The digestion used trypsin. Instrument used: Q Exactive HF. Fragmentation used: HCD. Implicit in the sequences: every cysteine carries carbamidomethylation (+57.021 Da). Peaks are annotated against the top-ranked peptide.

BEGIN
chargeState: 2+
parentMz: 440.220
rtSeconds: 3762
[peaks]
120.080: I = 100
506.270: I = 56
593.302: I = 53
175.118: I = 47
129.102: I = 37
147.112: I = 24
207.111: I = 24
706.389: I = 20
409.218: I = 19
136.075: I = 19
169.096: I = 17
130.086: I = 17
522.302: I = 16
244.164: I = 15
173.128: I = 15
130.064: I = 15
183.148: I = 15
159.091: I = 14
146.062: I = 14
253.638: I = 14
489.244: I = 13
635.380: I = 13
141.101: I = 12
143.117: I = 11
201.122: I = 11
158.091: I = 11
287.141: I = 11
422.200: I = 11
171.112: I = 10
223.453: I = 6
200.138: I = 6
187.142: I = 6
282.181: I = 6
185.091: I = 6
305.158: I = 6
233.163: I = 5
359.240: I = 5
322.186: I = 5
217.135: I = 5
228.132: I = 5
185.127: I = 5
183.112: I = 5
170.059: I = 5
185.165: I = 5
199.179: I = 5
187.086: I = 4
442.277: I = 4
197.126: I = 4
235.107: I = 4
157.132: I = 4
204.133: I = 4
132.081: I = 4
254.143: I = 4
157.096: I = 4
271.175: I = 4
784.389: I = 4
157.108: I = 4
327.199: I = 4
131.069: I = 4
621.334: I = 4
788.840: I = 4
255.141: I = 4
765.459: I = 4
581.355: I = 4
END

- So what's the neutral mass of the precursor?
  878.425 Da, obtained as 2 × (m/z − 1.00728).

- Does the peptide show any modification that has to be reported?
  Yes, this peptide has acetylation on the N-terminus.

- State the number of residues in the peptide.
  A total of 7 residues.

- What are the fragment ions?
  120.08 -> immonium F, 506.27 -> y4, 593.30 -> y5, 175.12 -> y1, 207.11 -> int(SF-CO), 706.39 -> y6, 409.22 -> y3, 173.13 -> int(IS-CO), 146.06 -> a1, 253.64 -> y4++, 489.24 -> y4-NH3, 201.12 -> int(IS), 158.09 -> y1-NH3, 287.14 -> b2, 185.09 -> int(SP), 305.16 -> y2-NH3, 322.19 -> y2, 183.11 -> int(IS-H2O), 235.11 -> int(SF), 157.10 -> int(SP-CO), 157.11 -> y1-H2O

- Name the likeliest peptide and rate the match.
  [Acetyl]-MISPSFR
Probability: 95%
Runners-up: none

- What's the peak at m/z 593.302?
  m/z 593.302 is identified as y5, representing the last 5 residues (SPSFR), charge 1+.

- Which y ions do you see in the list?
  y1, y2, y3, y4, y5 and y6.